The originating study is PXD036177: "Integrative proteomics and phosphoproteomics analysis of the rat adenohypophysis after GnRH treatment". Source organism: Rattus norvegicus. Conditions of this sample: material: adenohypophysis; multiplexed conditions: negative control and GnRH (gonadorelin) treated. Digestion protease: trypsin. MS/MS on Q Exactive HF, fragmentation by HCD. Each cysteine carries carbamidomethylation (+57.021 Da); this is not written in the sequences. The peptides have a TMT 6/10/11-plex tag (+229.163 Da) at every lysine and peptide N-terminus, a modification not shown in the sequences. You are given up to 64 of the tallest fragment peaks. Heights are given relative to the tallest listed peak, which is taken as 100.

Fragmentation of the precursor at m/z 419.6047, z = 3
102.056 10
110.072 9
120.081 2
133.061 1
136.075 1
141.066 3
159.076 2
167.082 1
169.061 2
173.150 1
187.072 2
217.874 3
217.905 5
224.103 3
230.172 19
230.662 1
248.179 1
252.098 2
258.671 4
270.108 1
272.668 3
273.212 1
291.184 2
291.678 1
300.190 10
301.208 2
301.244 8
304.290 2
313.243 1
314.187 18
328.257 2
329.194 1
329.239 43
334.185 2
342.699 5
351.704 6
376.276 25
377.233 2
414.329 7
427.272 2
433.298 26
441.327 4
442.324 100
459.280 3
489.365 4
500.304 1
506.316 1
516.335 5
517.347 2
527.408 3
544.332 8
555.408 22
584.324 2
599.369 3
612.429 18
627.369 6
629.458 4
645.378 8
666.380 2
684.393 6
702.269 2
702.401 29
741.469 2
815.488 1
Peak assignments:
y1+: 376.276
y2+: 433.298
y3+: 516.335
y3++: 258.671
y4+: 645.378
y5+: 702.401
y5++: 351.704
y6+: 815.488
b1+: 329.239
b2+: 442.324
b3+: 555.408
b4+: 612.429
b5+: 741.469
y4-H2O+: 627.369
y4-H2O++: 314.187
y5-H2O+: 684.393
y5-H2O++: 342.699
a1+: 301.244
a2+: 414.329
a3+: 527.408
int T(-18.01)G: 141.066
int GE-CO: 159.076
int GE-H2O: 169.061
int GE: 187.072
int GET(-18.01)-H2O: 252.098
int GET(-18.01): 270.108
imm E: 102.056
tag ion: 230.172
What it could be: {"VLLGET(-18.01)GK": 0.80, "VLIGET(-18.01)GK": 0.10}
Neutral mass: 1255.792 Da